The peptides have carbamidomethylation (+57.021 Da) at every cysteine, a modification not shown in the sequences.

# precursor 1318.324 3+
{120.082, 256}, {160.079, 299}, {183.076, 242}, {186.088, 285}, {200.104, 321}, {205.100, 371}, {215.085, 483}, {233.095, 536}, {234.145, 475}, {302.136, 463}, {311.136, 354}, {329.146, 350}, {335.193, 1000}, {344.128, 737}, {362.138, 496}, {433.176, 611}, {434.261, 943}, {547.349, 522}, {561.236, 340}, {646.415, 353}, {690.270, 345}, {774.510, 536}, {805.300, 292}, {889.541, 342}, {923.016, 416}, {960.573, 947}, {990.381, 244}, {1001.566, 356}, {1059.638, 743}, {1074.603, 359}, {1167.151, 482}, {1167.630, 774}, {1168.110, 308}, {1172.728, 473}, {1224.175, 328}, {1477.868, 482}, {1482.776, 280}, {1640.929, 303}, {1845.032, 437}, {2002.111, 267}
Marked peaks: y2+ +SK at 234.145, y3+ +T at 335.193, y4+ +V at 434.261, y5+ +I at 547.349, y6+ +V at 646.415, y7+ +K at 774.510, y8+ +D at 889.541, y9+ +A at 960.573, y10+ +V at 1059.638, y11+ +L at 1172.728, y14+ +SAF at 1477.868, y15+ +Y at 1640.929, y17+ +GF at 1845.032, y17++ at 923.016, y20++ +FGV at 1074.603, b2+ +MT at 233.095, b3+ +E at 362.138, b4+ +A at 433.176, b5+ +Q at 561.236, b6+ +E at 690.270, b7+ +D at 805.300, b9+ +GQ at 990.381, b2-H2O+ at 215.085, b3-H2O+ at 344.128, a2+ at 205.100, int GQ at 186.088, int AQ at 200.104, int TEA at 302.136, int EAQ-H2O at 311.136, int EAQ at 329.146, imm F at 120.082
Best candidate: MTEAQEDGQSTSELIGQFGVGFYSAFLVADKVIVTSK, firm
Modified residues: none | Theoretical neutral mass: 3951.9452 Da | Protein match: Endoplasmin (HSP90B1, P14625) | Species: Homo sapiens | Order not shown by the fragments: M1-T2, G8-Q9, S10-Q17, F18-V20, G21-F22, S24-F26, S36-K37

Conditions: Sampled organism(s): Homo sapiens. Experimental condition: run type: fraction series; material: kidney cortex biopsy, pooled; fraction: gel slice 08. Enzymatic digestion was performed using trypsin. Instrument | Q Exactive HF.